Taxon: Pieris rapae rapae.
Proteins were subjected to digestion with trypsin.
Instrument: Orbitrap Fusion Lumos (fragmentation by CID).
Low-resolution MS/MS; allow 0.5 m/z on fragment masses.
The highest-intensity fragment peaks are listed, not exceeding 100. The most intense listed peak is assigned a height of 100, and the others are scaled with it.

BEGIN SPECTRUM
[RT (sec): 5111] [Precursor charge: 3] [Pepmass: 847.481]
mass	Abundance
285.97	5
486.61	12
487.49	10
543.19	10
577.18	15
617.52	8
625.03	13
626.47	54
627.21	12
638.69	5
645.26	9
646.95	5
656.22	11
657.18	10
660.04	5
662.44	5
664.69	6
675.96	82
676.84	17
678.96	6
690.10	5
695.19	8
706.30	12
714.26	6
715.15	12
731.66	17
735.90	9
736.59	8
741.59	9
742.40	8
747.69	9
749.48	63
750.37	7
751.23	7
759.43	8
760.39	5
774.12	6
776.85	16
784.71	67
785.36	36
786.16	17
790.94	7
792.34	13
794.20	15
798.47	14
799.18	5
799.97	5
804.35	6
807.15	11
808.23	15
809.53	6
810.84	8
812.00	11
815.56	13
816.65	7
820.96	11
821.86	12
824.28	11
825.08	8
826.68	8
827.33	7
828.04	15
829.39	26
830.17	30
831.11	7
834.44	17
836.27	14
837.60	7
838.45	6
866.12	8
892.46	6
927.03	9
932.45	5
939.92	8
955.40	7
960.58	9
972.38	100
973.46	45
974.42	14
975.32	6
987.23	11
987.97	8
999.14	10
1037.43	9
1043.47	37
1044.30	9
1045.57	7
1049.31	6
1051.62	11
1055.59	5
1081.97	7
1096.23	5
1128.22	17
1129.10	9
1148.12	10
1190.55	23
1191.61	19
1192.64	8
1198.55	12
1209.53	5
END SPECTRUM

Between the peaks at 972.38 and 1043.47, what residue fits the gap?
The gap equals 71.09 and corresponds to alanine (A), which has a residue mass of 71.04.

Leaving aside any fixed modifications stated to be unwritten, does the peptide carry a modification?
Yes; carbamidomethylation on the N-terminus.

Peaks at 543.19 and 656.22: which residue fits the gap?
The separation is 113.03, consistent with leucine or isoleucine (L/I) at residue mass 113.08.

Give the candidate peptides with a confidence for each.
{"(cam)-VETGVLKPGTIVVFAPANITTEVK": 0.85}

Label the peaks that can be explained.
- y9, 972.38
- b13++, 675.96
- b15++, 784.71
- b14++, 749.48
- b12++, 626.47
- y9 13C, 973.46
- y10, 1043.47
- y16++, 830.17
- y11, 1190.55
- y11 13C, 1191.61
- y22++, 1128.22
- y5, 577.18
- b6, 656.22
- b5, 543.19
- b22++, 1148.12
- y10 13C, 1044.30
- y12++, 645.26
- y9-NH3, 955.40
- y7, 804.35
- y20++, 1049.31
- b2, 285.97

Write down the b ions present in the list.
b2, b5, b6, b12, b13, b14, b15 and b22.